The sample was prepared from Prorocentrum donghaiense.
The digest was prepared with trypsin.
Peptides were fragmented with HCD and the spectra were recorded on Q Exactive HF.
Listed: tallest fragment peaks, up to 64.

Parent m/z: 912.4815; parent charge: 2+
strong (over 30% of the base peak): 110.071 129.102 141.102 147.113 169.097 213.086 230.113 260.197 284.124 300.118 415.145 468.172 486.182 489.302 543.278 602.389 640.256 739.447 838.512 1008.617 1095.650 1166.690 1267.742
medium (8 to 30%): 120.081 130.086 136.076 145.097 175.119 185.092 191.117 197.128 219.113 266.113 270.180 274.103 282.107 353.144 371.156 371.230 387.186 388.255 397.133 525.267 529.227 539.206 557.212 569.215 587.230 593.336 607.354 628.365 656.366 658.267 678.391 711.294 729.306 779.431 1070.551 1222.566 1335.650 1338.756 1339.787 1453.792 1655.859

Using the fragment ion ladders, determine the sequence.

With m/z 912.4815 and charge 2+, the precursor has a neutral mass of 1822.948 Da.

y ladder, read from the C-terminal end, beginning with water plus a proton (19.018):
y1 147.113: +128.095 = K
y2 260.197: +113.084 = L/I
y3 388.255: +128.058 = Q
y4 489.302: +101.047 = T
y5 602.389: +113.087 = L/I
y6 739.447: +137.058 = H
y7 838.512: +99.065 = V
y9 1008.617: +170.105 = a gap that fits A + V, or G + L/I (order open)
y10 1095.650: +87.033 = S
y11 1166.690: +71.040 = A
y12 1267.742: +101.052 = T
y14 1453.792: +186.050 = a gap that fits A + D, or E + G (order open)
y16 1655.859: +202.067 = a gap that fits A + M, or C + V, or D + S (order open)
The whole peptide (MH+) lies 168.10 above the last y ion, matching a gap that fits A + P (order open)

Series: b; read from: N-terminus; start: a proton (1.007):
b2 169.097: +168.090 = a gap that fits A + P (order open)
b3 284.124: +115.027 = D
b4 371.156: +87.032 = S
b5 486.182: +115.026 = D
b7 658.267: +172.085 = a gap that fits A + T (order open)
b8 729.306: +71.039 = A
b 1222.566: +493.260 = a gap that this step does not resolve
b 1335.650: +113.084 = L/I

b 486.182 plus y 1267.742 differs from the neutral mass plus two protons by 71.04 = A

Together the steps give <gap 168.090>DSDATAS<gap 170.105>VHLTQLK, with each open stretch written as its mass. L stands for leucine or isoleucine, which have the same mass.

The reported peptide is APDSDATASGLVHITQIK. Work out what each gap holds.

168.090 Da is AP, whose residues add up to 168.090.
170.105 Da is GL, whose residues add up to 170.106.
Whole peptide: calculated 1822.942 Da, measured 1822.948.

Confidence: 99%
Ions assigned: y1 at 147.113; y2 at 260.197; y3 at 388.255; y4 at 489.302; y5 at 602.389; y6 at 739.447; y7 at 838.512; y9 at 1008.617; y10 at 1095.650; y11 at 1166.690; y12 at 1267.742; y14 at 1453.792; y16 at 1655.859; b2 at 169.097; b3 at 284.124; b4 at 371.156; b5 at 486.182; b7 at 658.267; b8 at 729.306; b13 at 1222.566; b14 at 1335.650; y1-H2O at 129.102; y1-NH3 at 130.086; y3-NH3 at 371.230; b3-H2O at 266.113; b4-H2O at 353.144; b5-H2O at 468.172; b6-H2O at 539.206; b7-H2O at 640.256; b8-H2O at 711.294; a2 at 141.102; int(PD-CO) at 185.092; int(PD) at 213.086; int(TQ) at 230.113; int(GLV) at 270.180; int(SDA) at 274.103; int(PDS-H2O) at 282.107; int(PDS) at 300.118; int(PDSD) at 415.145; int(PDSDAT) at 587.230; imm(H) at 110.071